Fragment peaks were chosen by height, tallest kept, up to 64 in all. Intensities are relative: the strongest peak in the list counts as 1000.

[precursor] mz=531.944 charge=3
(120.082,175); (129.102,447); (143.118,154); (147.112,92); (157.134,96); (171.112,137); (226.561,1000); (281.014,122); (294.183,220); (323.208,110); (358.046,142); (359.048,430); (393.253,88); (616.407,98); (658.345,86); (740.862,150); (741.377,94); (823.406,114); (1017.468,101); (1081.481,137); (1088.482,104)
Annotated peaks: y1 +K = 147.112, y2 +F = 294.183, y3 +V = 393.253, y6 +WED = 823.406, y8 +EE = 1081.481, y12^2+ = 740.862, b2 +IG = 171.112, y1-18 = 129.102, a2 = 143.118, imm. F = 120.082
Possible identities: {"IGITKEEWEDVFK": 0.99}
Modified residues: none
Elemental formula: C74H112N16O23
Calculated mass: 1592.8086 Da
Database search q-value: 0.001
Observed mass: 1592.810 Da

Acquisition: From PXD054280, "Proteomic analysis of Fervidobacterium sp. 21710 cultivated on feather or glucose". Experimental condition: organism: Fervidobacterium sp; strain: DSM 21710; genome: CP126500. Digest: trypsin. The instrument was Orbitrap Exploris 480.